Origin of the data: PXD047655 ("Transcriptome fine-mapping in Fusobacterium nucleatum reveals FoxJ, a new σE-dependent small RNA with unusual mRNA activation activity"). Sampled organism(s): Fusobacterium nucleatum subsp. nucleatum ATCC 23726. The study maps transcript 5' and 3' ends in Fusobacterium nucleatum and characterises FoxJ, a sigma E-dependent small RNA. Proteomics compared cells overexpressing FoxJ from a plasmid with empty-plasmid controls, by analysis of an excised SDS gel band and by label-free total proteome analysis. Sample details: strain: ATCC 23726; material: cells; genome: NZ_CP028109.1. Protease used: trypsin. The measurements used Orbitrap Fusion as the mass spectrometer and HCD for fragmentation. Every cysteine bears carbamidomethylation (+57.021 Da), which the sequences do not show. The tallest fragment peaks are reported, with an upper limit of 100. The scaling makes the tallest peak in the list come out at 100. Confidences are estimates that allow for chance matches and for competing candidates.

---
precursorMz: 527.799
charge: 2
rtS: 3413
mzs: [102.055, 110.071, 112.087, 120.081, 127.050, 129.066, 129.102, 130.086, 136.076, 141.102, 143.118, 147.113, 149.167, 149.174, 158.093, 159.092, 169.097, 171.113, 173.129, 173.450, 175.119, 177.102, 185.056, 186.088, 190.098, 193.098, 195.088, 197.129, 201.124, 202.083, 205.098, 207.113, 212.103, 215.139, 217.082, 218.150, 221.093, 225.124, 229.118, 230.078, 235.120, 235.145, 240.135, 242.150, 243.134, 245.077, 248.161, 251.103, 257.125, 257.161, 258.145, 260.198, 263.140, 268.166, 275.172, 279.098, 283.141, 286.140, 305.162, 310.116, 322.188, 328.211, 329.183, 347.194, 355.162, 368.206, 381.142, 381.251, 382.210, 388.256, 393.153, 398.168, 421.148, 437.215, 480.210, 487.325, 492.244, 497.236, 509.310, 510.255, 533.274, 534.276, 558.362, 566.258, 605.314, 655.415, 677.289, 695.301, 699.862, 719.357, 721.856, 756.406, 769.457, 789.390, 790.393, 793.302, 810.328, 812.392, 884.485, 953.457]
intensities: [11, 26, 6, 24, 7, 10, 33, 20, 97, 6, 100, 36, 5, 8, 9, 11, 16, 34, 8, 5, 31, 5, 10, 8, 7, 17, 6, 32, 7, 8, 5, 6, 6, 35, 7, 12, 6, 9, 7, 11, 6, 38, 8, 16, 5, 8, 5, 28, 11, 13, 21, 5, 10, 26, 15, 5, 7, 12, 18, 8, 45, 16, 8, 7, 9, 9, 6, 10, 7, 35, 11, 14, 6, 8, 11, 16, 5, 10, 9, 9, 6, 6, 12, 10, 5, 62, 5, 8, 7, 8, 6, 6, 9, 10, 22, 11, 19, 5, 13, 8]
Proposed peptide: GLDNPAVLQK
Match confidence: 99%
Could also be: none in contention
PTMs: none | Molecular formula: C46H79N13O15 | Share of listed intensity explained: 37% | Protein's organism: Fusobacterium nucleatum | Residues whose order the peaks leave open: G1-L2
Fragment assignments: y1-H2O at 129.102; y1-NH3 at 130.086; a2 at 143.118; y1 at 147.113; b2 at 171.113; y2-H2O at 257.161; a3 at 258.145; PAV internal at 268.166; y2 at 275.172; NPA internal at 283.141; b3 at 286.140; y6++ at 328.211; PAVL internal at 381.251; NPAV internal at 382.210; y3 at 388.256; DNPA internal at 398.168; b5-NH3 at 480.210; y4 at 487.325; b5 at 497.236; PAVLQ internal at 509.310; y5 at 558.362; y6 at 655.415; y7 at 769.457; y8 at 884.485